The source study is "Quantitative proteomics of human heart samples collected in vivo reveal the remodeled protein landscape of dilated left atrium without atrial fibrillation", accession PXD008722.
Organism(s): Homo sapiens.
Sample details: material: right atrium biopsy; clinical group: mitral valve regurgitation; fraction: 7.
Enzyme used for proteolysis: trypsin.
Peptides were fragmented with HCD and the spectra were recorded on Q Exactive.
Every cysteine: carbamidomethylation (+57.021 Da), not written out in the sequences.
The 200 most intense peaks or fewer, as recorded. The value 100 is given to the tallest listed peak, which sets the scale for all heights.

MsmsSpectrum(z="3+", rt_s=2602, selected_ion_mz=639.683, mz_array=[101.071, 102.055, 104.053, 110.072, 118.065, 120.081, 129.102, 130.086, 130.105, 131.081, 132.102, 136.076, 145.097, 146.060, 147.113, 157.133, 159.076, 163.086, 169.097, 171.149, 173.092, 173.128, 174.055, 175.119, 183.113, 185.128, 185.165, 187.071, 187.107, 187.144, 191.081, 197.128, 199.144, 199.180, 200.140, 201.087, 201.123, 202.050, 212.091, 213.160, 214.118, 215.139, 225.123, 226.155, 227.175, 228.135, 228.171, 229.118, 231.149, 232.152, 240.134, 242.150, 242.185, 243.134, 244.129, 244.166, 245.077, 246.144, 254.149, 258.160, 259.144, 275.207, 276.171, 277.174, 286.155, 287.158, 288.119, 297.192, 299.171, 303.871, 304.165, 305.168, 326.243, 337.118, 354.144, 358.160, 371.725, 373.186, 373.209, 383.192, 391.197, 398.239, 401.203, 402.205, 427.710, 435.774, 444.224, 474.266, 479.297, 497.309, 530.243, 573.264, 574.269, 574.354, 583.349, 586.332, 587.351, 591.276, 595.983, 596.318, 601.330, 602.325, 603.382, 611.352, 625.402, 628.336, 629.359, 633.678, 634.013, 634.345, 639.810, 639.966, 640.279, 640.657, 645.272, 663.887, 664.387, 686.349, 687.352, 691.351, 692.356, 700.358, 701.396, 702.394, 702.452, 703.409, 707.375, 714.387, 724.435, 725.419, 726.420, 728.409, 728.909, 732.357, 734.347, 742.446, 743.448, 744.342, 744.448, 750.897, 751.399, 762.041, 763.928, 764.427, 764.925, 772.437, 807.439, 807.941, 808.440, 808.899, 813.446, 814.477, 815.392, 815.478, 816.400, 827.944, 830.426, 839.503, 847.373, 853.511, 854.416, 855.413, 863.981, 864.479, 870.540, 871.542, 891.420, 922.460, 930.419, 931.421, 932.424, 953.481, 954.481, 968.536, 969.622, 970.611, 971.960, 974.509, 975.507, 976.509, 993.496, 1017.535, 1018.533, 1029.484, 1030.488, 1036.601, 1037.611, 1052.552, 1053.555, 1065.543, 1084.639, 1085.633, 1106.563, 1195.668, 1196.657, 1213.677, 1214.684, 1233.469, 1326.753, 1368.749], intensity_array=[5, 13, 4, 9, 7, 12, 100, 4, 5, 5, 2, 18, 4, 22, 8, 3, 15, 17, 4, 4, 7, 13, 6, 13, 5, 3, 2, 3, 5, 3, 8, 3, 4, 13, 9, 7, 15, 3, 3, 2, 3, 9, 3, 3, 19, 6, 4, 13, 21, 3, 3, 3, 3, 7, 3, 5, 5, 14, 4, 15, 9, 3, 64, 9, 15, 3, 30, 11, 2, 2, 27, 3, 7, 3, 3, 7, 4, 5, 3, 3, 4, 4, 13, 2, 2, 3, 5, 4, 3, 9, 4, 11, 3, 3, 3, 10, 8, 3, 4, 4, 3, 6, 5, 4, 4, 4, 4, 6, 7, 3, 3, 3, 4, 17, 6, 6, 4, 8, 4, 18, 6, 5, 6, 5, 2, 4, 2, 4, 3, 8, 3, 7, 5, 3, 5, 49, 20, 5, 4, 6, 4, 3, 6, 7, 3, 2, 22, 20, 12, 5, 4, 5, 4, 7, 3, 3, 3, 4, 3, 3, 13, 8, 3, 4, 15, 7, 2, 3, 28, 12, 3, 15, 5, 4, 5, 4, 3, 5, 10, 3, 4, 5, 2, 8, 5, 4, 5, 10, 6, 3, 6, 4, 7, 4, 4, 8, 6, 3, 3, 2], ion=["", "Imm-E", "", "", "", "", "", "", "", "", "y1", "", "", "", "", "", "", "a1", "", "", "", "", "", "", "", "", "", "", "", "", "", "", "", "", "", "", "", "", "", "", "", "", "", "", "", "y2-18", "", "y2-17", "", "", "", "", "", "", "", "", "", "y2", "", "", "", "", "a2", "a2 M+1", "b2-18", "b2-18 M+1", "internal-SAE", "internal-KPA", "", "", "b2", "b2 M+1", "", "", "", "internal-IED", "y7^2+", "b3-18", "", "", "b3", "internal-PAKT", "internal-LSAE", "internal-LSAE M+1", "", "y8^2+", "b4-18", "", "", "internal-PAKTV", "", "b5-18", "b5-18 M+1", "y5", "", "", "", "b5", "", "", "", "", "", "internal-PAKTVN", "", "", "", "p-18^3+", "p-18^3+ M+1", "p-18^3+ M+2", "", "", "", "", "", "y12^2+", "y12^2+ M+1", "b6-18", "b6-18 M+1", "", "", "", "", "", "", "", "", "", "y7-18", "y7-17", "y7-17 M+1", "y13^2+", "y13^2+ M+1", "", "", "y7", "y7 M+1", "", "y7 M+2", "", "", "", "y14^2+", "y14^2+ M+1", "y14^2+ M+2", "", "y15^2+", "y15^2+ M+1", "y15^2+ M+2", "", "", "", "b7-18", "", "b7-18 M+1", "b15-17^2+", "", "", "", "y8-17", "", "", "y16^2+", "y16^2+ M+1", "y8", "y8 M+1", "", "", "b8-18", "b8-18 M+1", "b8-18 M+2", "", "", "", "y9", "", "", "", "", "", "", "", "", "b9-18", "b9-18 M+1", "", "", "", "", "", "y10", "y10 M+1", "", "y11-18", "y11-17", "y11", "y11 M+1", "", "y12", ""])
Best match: W[Trp->Kynurenin]LSAEIEDVKPAKTVNI
Estimated confidence: 90%
Modifications: oxidation to kynurenine on W1
Calculated mass: 1916.0255 Da
Share of listed intensity explained: 44%
Bonds covered: 13 of 16
Protein: NADH dehydrogenase [ubiquinone] 1 alpha subcomplex subunit 9, mitochondrial (NDUFA9, Q16795)
Location: 361-377
Observed mass: 1916.027 Da
Order taken from the database: P11-A12, K13-V15